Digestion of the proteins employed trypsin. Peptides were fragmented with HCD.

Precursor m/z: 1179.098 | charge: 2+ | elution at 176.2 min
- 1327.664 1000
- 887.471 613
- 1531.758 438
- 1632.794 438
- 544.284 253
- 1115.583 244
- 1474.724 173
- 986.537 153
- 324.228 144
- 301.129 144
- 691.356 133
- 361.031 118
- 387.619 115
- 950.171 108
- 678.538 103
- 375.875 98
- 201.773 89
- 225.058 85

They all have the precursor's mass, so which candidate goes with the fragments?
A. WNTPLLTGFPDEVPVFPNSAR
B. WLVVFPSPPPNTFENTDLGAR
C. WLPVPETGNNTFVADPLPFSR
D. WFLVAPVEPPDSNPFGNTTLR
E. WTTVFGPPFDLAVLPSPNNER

Which one? A, WNTPLLTGFPDEVPVFPNSAR.

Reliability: 99%
Peak labels: [(301.13, "b2"), (324.23, "int. PLL"), (544.28, "y5"), (691.36, "y6"), (887.47, "y8"), (986.54, "y9"), (1115.58, "y10"), (1327.66, "y12"), (1474.72, "y13"), (1531.76, "y14"), (1632.79, "y15")]